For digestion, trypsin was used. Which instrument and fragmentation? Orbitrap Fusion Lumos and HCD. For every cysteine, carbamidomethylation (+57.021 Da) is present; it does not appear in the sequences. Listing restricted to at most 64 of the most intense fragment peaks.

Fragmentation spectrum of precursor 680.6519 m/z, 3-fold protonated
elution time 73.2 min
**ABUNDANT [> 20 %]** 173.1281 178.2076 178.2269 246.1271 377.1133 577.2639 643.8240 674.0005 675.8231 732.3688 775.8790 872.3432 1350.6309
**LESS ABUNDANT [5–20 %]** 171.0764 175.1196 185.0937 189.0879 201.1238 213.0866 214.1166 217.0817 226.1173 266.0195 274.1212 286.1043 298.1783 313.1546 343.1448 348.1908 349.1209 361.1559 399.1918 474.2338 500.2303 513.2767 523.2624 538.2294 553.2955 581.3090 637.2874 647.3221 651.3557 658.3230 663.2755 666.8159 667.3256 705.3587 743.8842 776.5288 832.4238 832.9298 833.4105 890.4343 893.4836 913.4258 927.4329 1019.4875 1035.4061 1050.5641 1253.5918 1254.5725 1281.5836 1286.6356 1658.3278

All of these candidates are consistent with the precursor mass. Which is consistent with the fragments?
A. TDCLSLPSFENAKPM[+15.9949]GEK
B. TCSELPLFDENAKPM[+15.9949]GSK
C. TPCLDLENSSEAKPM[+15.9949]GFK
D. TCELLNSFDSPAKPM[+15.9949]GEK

A; TDCLSLPSFENAKPM[+15.9949]GEK. Ion types: b and y; matched: 12 for A, 1 for B, 0 for C and 2 for D.

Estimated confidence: 99%
Labelled peaks: 189.0879: a2, 217.0817: b2, 298.1783: internal SLP, 343.1448: internal CLS-H2O, 349.1209: a3, 361.1559: internal CLS, 377.1133: b3, 577.2639: y5, 643.8240: y12-CH4SO^2, 666.8159: y12-H2O^2, 675.8231: y12^2, 705.3587: y6, 732.3688: y13^2, 743.8842: y14-CH4SO^2, 775.8790: y14^2, 832.4238: y15^2, 832.9298: y15^2 13C, 890.4343: y8, 1019.4875: y9, 1253.5918: y11, 1286.6356: y12-CH4SO, 1350.6309: y12